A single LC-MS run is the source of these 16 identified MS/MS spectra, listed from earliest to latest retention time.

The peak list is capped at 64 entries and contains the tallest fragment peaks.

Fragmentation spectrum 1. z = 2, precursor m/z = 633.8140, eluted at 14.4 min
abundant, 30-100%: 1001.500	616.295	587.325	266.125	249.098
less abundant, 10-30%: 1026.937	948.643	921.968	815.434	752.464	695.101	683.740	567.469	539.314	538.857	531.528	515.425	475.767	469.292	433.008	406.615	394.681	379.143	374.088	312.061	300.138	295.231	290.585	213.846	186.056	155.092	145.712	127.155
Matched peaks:
ion	m/z
y6	587.325
y8	815.434
y10	1001.500
b2	266.125
b2-NH3	249.098
Sequence: HQADLDAAAQAR
Reliability: highly likely, 90%
Species: Candidatus Thiodictyon; Measured neutral mass: 1265.613 Da

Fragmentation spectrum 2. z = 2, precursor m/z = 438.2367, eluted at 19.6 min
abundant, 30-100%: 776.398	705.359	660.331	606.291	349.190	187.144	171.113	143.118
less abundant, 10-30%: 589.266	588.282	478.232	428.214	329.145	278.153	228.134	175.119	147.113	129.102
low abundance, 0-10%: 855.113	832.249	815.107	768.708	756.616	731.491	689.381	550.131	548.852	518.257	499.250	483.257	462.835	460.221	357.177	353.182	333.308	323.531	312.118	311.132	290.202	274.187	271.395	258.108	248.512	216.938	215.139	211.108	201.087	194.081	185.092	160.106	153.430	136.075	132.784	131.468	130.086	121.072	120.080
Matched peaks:
ion	m/z
y1	147.113
y2	278.153
y3	349.190
y4	478.232
y5	606.291
y6	705.359
y6 2+	353.182
y7	776.398
b2	171.113
y1-H2O	129.102
y1-NH3	130.086
y4-H2O	460.221
y5-H2O	588.282
y5-NH3	589.266
a2	143.118
internal EA	201.087
internal VQ	228.134
internal QE	258.108
internal QEA-H2O	311.132
internal QEA	329.145
internal VQE	357.177
internal AVQE	428.214
Sequence: VAVQEAMK
Reliability: almost certain, 99%
Species: Candidatus Thiodictyon; Measured neutral mass: 874.459 Da

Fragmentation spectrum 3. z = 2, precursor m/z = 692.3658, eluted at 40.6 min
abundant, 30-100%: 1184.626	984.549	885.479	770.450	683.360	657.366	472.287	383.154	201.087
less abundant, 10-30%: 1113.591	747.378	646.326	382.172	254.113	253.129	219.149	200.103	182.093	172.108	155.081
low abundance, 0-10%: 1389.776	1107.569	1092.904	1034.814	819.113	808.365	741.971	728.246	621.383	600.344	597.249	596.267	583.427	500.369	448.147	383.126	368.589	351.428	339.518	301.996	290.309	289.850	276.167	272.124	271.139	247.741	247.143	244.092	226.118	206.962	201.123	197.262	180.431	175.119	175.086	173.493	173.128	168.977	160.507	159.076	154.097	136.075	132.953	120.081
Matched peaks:
ion	m/z
y1	175.119
y2	276.167
y4	472.287
y5	600.344
y6	657.366
y7	770.450
y8	885.479
y9	984.549
y10	1113.591
y11	1184.626
b2	200.103
b3	271.139
b2-H2O	182.093
b3-H2O	253.129
b3-NH3	254.113
b4-H2O	382.172
b4-NH3	383.154
b6-H2O	596.267
b6-NH3	597.249
a2	172.108
p-H2O 2+	683.360
internal VT-CO	173.128
internal AE	201.087
internal VT	201.123
internal QP	226.118
internal AAE	272.124
Sequence: QAAEVDLGQPVTR
Reliability: almost certain, 99%
Species: Candidatus Thiodictyon; Measured neutral mass: 1382.717 Da

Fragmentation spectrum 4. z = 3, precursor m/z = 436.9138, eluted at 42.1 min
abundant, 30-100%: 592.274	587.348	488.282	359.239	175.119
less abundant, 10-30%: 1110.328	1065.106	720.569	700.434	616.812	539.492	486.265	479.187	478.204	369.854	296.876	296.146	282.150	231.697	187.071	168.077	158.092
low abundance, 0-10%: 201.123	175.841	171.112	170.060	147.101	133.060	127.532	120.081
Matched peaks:
ion	m/z
y1	175.119
y3	359.239
y4	488.282
y5	587.348
y6	700.434
y1-NH3	158.092
b4-H2O	478.204
b4-NH3	479.187
b5-NH3	592.274
b5-H2O 2+	296.146
Sequence: QTEHLIVEALR
Reliability: almost certain, 99%
Species: Candidatus Thiodictyon; Measured neutral mass: 1307.720 Da

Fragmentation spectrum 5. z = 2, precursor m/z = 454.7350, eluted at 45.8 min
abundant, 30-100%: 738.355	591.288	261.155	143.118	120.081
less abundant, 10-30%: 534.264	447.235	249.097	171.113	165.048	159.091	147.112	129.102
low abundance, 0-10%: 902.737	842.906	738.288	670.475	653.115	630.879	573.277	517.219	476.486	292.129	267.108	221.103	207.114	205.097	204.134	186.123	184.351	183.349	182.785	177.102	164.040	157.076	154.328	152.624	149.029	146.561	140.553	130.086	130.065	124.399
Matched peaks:
ion	m/z
y1	147.112
y2	204.134
y3	261.155
y4	447.235
y5	534.264
y6	591.288
y7	738.355
b2	171.113
y1-H2O	129.102
y1-NH3	130.086
y2-H2O	186.123
y6-H2O	573.277
a2	143.118
internal FG-CO	177.102
internal FG	205.097
internal FGS	292.129
imm F	120.081
imm W	159.091
Sequence: AVFGSWGGK
Reliability: almost certain, 99%
Species: Candidatus Thiodictyon; Measured neutral mass: 907.455 Da

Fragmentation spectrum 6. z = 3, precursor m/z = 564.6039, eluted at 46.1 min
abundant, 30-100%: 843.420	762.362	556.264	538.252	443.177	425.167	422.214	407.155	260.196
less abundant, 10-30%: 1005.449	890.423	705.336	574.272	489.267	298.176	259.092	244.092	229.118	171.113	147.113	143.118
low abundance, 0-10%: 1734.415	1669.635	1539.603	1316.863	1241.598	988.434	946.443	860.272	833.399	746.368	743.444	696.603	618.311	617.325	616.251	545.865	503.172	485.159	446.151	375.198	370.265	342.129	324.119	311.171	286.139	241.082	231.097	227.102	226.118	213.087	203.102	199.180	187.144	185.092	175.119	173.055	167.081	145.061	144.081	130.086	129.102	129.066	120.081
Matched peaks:
ion	m/z
y1	147.113
y2	260.196
y4	489.267
y5	618.311
y6	705.336
y7	762.362
y8	833.399
y9	890.423
y10	1005.449
b2	259.092
b5	574.272
y1-H2O	129.102
y1-NH3	130.086
b2-H2O	241.082
b3-H2O	342.129
b4-H2O	443.177
b5-H2O	556.264
a2	231.097
internal GA	129.066
internal GS	145.061
internal DG	173.055
internal TT-H2O	185.092
internal TT	203.102
internal ID	229.118
internal EN	244.092
internal IDG	286.139
internal SEND	446.151
Sequence: EETTIIDGAGSENDIK
Reliability: almost certain, 99%
Species: Candidatus Thiodictyon; Measured neutral mass: 1690.790 Da

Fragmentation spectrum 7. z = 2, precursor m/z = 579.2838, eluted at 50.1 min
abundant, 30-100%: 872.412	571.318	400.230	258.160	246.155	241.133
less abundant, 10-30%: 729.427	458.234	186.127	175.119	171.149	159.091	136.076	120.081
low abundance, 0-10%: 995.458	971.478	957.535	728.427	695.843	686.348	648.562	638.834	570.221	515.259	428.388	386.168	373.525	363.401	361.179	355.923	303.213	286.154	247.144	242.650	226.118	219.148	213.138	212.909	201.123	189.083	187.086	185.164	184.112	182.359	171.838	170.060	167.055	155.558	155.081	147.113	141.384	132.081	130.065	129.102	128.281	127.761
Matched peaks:
ion	m/z
y1	175.119
y2	246.155
y3	361.179
y4	458.234
y5	571.318
y6	686.348
y8	872.412
y9	971.478
b2	286.154
a2	258.160
imm W	159.091
Sequence: WVGEDLPDAR
Reliability: almost certain, 99%
Species: Candidatus Thiodictyon; Measured neutral mass: 1156.553 Da

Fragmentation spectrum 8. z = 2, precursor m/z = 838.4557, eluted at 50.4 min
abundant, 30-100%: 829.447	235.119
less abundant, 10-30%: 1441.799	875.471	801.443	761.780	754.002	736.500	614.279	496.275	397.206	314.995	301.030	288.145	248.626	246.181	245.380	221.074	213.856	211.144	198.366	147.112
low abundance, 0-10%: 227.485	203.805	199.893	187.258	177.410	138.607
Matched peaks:
ion	m/z
y1	147.112
y2	246.181
y7	801.443
y13	1441.799
b2	235.119
b8	875.471
b3-H2O	288.145
p-H2O 2+	829.447
internal PAEV	397.206
internal PAEVV	496.275
Sequence: HPAEVVEIGQEIQVK
Reliability: highly likely, 90%
Species: Candidatus Thiodictyon; Measured neutral mass: 1674.897 Da

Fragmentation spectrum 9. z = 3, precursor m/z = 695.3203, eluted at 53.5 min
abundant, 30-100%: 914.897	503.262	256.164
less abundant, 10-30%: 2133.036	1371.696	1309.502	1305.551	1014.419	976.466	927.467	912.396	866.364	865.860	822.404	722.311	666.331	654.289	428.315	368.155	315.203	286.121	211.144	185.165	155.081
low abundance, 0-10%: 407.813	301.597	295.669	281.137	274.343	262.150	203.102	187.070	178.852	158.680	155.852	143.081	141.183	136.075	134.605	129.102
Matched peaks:
ion	m/z
y5	503.262
y6	666.331
y8	912.396
y11	1305.551
y16 2+	914.897
b2	143.081
b3	256.164
y1-H2O	129.102
internal PG	155.081
internal GE	187.070
internal PGM	286.121
internal ETH	368.155
imm Y	136.075
Sequence: AAIVGETHEYTDMYPGMAK
Reliability: highly likely, 90%
Species: Candidatus Thiodictyon; Measured neutral mass: 2082.939 Da

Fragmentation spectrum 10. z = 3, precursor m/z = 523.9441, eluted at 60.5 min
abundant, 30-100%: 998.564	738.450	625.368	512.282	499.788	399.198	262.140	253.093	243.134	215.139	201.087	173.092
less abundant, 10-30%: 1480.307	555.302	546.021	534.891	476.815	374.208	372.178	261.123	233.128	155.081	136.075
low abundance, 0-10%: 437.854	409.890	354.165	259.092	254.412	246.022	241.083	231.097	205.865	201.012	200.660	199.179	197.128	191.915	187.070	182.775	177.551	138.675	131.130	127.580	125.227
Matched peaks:
ion	m/z
y2	262.140
y3	399.198
y4	512.282
y5	625.368
y6	738.450
y8	998.564
y8 2+	499.788
b2	201.087
y9-H2O 2+	555.302
a2	173.092
internal EL-CO	215.139
internal EE-CO	231.097
internal PY-CO	233.128
internal EE-H2O	241.083
internal EL	243.134
internal HD	253.093
internal EE	259.092
internal PY	261.123
internal ELE-H2O	354.165
internal ELE	372.178
internal PYI	374.208
imm Y	136.075
Sequence: AELEEPYILLHDK
Reliability: almost certain, 99%
Species: Candidatus Thiodictyon; Measured neutral mass: 1568.810 Da

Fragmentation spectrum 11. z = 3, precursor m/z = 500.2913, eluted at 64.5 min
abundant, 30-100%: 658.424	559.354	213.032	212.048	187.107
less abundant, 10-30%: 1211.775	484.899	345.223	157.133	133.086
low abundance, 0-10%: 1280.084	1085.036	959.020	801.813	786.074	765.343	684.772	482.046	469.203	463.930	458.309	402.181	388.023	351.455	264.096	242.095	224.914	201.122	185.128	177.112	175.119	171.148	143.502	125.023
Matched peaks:
ion	m/z
y1	175.119
y3	345.223
y4	458.309
y5	559.354
y6	658.424
b2	185.128
a2	157.133
Sequence: AIEASGAQIVTIAVR
Reliability: highly likely, 90%
Species: Candidatus Thiodictyon; Measured neutral mass: 1497.852 Da

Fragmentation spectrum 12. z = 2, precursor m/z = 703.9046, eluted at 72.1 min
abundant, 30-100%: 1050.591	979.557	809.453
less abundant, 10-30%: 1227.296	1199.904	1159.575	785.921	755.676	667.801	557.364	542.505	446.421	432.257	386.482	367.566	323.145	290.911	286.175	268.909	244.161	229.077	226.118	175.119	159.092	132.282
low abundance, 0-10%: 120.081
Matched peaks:
ion	m/z
y1	175.119
y4	432.257
y7	809.453
y9	979.557
y10	1050.591
b3	286.175
Sequence: LATAAGLTYLSIGR
Reliability: highly likely, 90%
Species: Candidatus Thiodictyon; Measured neutral mass: 1405.795 Da

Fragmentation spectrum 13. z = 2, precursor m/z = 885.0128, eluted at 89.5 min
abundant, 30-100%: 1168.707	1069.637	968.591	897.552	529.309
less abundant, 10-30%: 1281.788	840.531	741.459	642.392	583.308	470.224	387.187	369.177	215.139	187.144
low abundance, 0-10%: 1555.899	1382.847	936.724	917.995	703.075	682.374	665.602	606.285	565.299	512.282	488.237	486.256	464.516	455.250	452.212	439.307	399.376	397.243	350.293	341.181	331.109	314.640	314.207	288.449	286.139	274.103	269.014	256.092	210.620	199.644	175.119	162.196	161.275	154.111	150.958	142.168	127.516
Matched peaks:
ion	m/z
y1	175.119
y5	529.309
y6	642.392
y7	741.459
y8	840.531
y9	897.552
y10	968.591
y11	1069.637
y12	1168.707
y13	1281.788
y14	1382.847
b2	215.139
b4	387.187
b5	488.237
y5-NH3	512.282
b4-H2O	369.177
b5-H2O	470.224
b6-H2O	583.308
b7-H2O	682.374
a2	187.144
internal GDT-H2O	256.092
internal GDT	274.103
internal LGD	286.139
internal TIV	314.207
Sequence: TLGDTIVTAGVVIPLGSR
Reliability: almost certain, 99%
Species: Candidatus Thiodictyon; Measured neutral mass: 1768.011 Da

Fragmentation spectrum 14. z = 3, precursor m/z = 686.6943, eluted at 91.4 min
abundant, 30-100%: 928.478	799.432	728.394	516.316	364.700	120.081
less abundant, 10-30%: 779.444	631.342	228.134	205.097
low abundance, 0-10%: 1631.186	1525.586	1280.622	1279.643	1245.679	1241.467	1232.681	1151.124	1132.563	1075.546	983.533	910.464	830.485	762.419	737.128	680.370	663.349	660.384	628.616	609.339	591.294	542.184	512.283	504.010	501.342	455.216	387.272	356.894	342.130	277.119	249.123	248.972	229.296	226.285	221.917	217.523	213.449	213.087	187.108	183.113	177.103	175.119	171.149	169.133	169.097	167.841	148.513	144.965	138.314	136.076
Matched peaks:
ion	m/z
y1	175.119
y3	387.272
y4	516.316
y5	631.342
y6	728.394
y6 2+	364.700
y7	799.432
y8	928.478
y9	1075.546
y10	1132.563
y11	1279.643
b2	228.134
b5	512.283
b6	609.339
b7	680.370
b8	779.444
b10	983.533
y8-H2O	910.464
b7-NH3	663.349
b8-NH3	762.419
internal PA	169.097
internal FG-CO	177.103
internal FG	205.097
internal PD	213.087
internal FE-CO	249.123
internal FE	277.119
internal PDE	342.130
internal PDEI	455.216
imm F	120.081
Sequence: LNIGNPAVFGFEAPDEIVR
Reliability: almost certain, 99%
Species: Candidatus Thiodictyon; Measured neutral mass: 2057.061 Da

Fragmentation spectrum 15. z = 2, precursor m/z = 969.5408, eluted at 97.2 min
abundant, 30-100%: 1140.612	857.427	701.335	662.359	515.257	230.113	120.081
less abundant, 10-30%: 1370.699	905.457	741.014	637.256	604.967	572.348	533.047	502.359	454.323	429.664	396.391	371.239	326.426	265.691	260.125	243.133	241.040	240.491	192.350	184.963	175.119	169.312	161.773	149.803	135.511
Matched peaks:
ion	m/z
y1	175.119
y4	515.257
y5	701.335
y7	857.427
y10	1140.612
y12	1370.699
Sequence: LLLEVTEAVLGVWPQDR
Reliability: highly likely, 90%
Species: Candidatus Thiodictyon; Measured neutral mass: 1937.067 Da

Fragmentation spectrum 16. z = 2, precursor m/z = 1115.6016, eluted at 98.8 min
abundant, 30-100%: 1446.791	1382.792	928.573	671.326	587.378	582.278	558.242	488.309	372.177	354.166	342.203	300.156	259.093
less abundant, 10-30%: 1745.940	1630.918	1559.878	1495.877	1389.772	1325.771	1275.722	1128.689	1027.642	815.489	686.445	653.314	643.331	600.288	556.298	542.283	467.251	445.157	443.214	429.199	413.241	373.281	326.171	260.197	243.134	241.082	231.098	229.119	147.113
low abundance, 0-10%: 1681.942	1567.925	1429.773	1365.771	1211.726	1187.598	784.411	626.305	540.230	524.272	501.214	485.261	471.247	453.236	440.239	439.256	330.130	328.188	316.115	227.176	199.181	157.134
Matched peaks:
ion	m/z
y1	147.113
y2	260.197
y3	373.281
y4	488.309
y5	587.378
y6	686.445
y7	815.489
y8	928.573
y9	1027.642
y10	1128.689
y11	1275.722
y12	1389.772
y13	1446.791
y14	1559.878
y15	1630.918
y16	1745.940
b2	259.093
b3	372.177
b4	485.261
b5	600.288
b6	671.326
b7	784.411
y11-CH4SO	1211.726
y12-CH4SO	1325.771
y13-CH4SO	1382.792
y13-NH3	1429.773
y14-CH4SO	1495.877
y16-CH4SO	1681.942
b2-H2O	241.082
b3-H2O	354.166
b4-H2O	467.251
b5-H2O	582.278
b6-H2O	653.314
a2	231.098
a6	643.331
internal IL-CO	199.181
internal IL	227.176
internal LD	229.119
internal EI	243.134
internal LDA	300.156
internal EVV	328.188
internal ILD	342.203
internal ILDA	413.241
internal EVVD	443.214
internal EILD	471.247
Sequence: EEILDAIGNM[Oxidation]TVLEVVDLIK
Reliability: almost certain, 99%
Species: Candidatus Thiodictyon; Measured neutral mass: 2229.189 Da

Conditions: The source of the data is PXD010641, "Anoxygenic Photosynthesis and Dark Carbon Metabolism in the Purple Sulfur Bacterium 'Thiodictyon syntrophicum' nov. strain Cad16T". The specimen is from Candidatus Thiodictyon syntrophicum str. Cad16. Cell pellets lysed in sodium deoxycholate, sonicated, digested with iST kit; nanoLC C18 column, Q Exactive DDA, label-free quantification with MaxQuant. Experimental condition: strain: Cad16T; genome: GCA_002813775.1; material: cells from in situ dialysis bag culture; medium: autotrophic Pfennig's medium II; setting: Lake Cadagno chemocline, in situ. Digestion protease: trypsin. Acquisition details: instrument Q Exactive, fragmentation HCD.